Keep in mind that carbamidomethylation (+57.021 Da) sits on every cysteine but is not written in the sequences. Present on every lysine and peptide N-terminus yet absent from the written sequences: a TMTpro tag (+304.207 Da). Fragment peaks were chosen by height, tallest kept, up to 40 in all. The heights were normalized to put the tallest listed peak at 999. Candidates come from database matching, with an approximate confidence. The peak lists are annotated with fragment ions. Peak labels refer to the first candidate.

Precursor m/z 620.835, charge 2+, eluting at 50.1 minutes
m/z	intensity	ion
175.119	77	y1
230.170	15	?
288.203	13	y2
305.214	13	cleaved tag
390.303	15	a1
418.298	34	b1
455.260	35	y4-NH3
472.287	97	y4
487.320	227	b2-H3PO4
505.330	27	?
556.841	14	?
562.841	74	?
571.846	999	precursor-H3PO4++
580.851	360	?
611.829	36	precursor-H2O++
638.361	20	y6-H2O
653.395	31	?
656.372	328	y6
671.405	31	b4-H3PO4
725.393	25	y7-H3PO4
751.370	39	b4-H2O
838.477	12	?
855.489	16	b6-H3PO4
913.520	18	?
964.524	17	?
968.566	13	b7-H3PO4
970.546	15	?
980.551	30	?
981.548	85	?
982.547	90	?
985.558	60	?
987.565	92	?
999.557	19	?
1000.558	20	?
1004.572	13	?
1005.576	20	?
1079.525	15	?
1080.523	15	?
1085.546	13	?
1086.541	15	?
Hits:
* LS[Phospho]PSPSLR 0.98
PTMs: phosphorylation on S2; Chemical formula: C45[13C]7H91N12[15N]2O18P; Intensity explained: 65%; Bond coverage: 5 of 7; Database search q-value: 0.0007; Source protein: Zinc finger CCCH domain-containing protein 13 (ZC3H13, Q5T200); Species: Homo sapiens; Observed mass: 1239.655 Da

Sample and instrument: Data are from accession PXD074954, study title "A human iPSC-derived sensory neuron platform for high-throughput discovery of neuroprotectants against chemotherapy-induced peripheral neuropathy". The biological source of the sample is Homo sapiens. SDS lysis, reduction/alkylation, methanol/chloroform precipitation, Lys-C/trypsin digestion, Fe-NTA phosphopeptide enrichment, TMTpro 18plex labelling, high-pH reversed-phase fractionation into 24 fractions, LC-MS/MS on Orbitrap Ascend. Conditions of this sample: run type: fraction series; extract: Fe-NTA phosphopeptide enrichment; fraction: 6. Proteins were proteolysed with trypsin. Instrument: Orbitrap Ascend (fragmentation by HCD).